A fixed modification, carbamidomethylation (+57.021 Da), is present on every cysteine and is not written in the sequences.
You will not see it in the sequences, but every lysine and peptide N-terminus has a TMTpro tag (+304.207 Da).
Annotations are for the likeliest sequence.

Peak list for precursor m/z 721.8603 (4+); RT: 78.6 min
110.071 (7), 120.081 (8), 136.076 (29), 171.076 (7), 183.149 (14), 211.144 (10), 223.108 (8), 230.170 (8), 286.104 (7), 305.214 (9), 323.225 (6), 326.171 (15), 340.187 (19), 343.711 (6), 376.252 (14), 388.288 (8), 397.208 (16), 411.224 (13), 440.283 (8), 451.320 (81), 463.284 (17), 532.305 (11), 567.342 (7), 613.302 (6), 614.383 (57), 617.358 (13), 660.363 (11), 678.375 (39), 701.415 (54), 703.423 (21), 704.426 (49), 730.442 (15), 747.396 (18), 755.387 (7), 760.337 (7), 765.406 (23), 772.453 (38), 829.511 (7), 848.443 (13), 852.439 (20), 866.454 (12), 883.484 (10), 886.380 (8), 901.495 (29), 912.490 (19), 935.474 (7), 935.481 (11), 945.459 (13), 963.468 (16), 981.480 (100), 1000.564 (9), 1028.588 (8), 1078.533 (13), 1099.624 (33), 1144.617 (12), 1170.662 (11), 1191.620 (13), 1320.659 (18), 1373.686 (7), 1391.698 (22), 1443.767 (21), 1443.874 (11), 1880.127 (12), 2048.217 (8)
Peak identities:
451.320 → y1
614.383 → y2
701.415 → y3
772.453 → y4
901.495 → y5
1000.564 → y6
1144.617 → y8
376.252 → b1
463.284 → b2
678.375 → b4
765.406 → b5
866.454 → b6
981.480 → b7
1078.533 → b8
1191.620 → b9
1320.659 → b10
1391.698 → b11
883.484 → y5-H2O
532.305 → b3-H2O
660.363 → b4-H2O
747.396 → b5-H2O
848.443 → b6-H2O
963.468 → b7-H2O
1373.686 → b11-H2O
183.149 → internal-PL-CO
211.144 → internal-PL
326.171 → internal-DPL
340.187 → internal-PLE
411.224 → internal-PLEA
613.302 → internal-PLEAMA
136.076 → Y immonium
305.214 → cleaved tag
Peptide call: ASSQSTDPLEAMAM[Oxidation]GSVEASYK, probability 55%; else ASSQSTDPLEAM[Oxidation]AMGSVEASYK, probability 40%
Neutral mass: 2883.412 Da

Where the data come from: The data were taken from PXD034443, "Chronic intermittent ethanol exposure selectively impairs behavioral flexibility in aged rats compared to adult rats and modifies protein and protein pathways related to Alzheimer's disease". This sample is of Rattus norvegicus origin. Recorded for this sample: material: hippocampus; time: young adult (8 weeks old at start); tmt mix: ethanol gavage and water gavage rats; fraction: 21. The protease used was trypsin. Measurements were performed with Q Exactive HF as the instrument.